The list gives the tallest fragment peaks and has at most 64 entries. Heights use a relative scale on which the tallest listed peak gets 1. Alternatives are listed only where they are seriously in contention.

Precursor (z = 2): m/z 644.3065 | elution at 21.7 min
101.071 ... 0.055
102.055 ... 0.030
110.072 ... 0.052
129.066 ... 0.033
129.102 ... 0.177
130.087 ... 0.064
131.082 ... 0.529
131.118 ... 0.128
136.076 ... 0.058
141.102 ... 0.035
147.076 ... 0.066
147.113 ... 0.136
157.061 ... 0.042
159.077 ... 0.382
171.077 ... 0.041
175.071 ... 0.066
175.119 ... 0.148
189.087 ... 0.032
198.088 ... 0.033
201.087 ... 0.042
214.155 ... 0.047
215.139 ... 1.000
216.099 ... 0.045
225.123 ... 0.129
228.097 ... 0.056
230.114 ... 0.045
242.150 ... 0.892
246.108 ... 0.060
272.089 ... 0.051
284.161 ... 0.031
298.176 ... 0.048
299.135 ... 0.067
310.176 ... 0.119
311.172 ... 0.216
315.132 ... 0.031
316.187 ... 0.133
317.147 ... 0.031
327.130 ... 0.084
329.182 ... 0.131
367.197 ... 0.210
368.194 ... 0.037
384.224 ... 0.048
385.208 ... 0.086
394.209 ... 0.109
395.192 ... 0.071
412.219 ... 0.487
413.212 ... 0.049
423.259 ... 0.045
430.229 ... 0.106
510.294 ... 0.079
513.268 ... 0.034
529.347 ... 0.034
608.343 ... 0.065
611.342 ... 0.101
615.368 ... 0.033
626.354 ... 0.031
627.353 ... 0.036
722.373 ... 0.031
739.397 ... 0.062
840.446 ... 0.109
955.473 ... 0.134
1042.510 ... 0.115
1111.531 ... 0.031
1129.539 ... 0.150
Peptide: SASSDTQTSLYK
ID confidence: 99%
Elemental formula: C53H86N14O23
Explained intensity: 36%
Taxon: Homo sapiens
Marked peaks: 101.071 = Q immonium, 129.102 = y1-H2O, 130.087 = y1-NH3, 131.082 = a2, 136.076 = Y immonium, 147.113 = y1, 159.077 = b2, 228.097 = b3-H2O, 246.108 = b3, 299.135 = internal QTS-H2O, 310.176 = y2, 315.132 = b4-H2O, 317.147 = internal QTS, 423.259 = y3, 430.229 = internal QTSL, 510.294 = y4, 611.342 = y5, 722.373 = y6-NH3, 739.397 = y6, 840.446 = y7, 955.473 = y8, 1042.510 = y9, 1111.531 = y10-H2O, 1129.539 = y10

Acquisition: The sample comes from Homo sapiens. Conditions of this sample: material: liver tissue; method: LC-MS/MS, Q Exactive HF. Precursor fragmentation: HCD.